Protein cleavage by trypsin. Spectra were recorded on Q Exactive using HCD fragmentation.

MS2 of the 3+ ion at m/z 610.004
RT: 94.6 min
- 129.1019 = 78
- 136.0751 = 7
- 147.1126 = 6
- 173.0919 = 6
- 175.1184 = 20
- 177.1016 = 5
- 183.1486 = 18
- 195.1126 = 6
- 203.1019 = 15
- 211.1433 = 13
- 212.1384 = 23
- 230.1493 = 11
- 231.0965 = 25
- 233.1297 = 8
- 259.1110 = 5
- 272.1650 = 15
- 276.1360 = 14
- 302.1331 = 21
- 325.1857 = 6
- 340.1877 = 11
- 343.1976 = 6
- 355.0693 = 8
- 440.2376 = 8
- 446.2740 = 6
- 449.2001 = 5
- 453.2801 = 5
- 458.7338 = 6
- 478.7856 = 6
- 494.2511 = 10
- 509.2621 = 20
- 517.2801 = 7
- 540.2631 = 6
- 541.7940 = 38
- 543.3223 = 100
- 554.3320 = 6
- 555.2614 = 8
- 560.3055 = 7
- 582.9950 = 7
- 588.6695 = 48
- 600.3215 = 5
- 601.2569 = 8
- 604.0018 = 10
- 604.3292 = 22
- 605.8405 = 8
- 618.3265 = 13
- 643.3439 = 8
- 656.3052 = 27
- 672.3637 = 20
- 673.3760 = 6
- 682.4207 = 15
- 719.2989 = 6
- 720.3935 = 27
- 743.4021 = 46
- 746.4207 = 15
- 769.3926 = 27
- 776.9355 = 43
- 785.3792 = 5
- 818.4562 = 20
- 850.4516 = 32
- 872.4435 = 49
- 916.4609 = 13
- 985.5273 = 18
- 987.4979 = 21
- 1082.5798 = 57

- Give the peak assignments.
  175.1184  y1+ +R
446.2740  y4+ +GTI
543.3223  y5+ +P
272.1650  y5++
672.3637  y6+ +E
743.4021  y7+ +A
872.4435  y8+ +E
985.5273  y9+ +L
1082.5798  y10+ +P
541.7940  y10++
605.8405  y11++ +K
776.9355  y15++
850.4516  y16++ +M[+15.9949]
276.1360  b2+ +KM[+15.9949]
195.1126  b3++ +I
517.2801  b5+ +GA
618.3265  b6+ +T
746.4207  b7+ +K
478.7856  b9++ +PL
643.3439  b12++ +EAE
818.4562  y16-CH4SO++
212.1384  b2-CH4SO+
259.1110  b2-NH3+
453.2801  b5-CH4SO+
554.3320  b6-CH4SO+
600.3215  b6-H2O+
682.4207  b7-CH4SO+
588.6695  parent-CH4SO+++
604.0018  parent-H2O+++
604.3292  parent-NH3+++
173.0919  int AT
183.1486  int PL-CO
211.1433  int PL
230.1493  int TK
340.1877  int PLE
343.1976  int IGAT
540.2631  int PLEAE

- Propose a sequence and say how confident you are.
  KM[+15.9949]IGATKPLEAEPGTIR
ID confidence: almost certain
Close rivals: none in contention

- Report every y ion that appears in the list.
  y1, y4, y5, y6, y7, y8, y9, y10, y11, y15 and y16.

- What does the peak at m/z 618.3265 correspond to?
  Identity of m/z 618.3265: b6+ - the first 6 residues (KMIGAT), charge 1+.

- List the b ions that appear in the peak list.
  b2, b3, b5, b6, b7, b9 and b12.